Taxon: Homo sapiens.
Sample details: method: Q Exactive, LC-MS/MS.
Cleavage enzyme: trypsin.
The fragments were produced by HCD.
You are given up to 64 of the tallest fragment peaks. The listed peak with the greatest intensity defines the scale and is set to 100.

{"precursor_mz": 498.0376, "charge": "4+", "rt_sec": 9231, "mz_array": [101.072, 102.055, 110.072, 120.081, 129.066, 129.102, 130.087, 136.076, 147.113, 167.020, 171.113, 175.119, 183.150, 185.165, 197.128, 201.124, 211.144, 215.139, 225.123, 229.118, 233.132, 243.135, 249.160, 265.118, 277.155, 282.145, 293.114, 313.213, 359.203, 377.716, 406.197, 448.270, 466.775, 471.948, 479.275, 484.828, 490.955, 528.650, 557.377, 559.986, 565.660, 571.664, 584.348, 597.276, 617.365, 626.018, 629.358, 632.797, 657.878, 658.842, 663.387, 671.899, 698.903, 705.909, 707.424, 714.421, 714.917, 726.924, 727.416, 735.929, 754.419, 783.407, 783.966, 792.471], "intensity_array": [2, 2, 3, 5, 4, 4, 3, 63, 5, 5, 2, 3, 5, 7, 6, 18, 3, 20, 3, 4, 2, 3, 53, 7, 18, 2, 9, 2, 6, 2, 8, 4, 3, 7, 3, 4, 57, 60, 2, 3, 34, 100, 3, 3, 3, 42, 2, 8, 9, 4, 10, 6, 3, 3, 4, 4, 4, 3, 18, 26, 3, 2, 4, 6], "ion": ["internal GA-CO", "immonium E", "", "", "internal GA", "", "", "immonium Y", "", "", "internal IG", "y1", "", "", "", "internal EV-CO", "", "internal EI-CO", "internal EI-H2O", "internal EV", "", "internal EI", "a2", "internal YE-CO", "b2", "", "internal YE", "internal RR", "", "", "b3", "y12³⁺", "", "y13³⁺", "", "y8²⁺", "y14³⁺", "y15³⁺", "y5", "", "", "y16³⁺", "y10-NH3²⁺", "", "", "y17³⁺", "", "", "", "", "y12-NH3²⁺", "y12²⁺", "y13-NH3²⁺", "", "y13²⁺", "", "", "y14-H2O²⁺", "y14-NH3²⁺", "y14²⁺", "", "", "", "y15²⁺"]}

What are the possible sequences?
LYEIGAGTSEVRRLVIGR (99%)

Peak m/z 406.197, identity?
Ion: b3. m/z: 406.197. Corresponds to the first 3 residues (LYE), charge 1+.

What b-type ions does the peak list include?
b2 and b3.

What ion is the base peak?
Ion y16³⁺ is the peak at m/z 571.664: the last 16 residues (EIGAGTSEVRRLVIGR), charge 3+.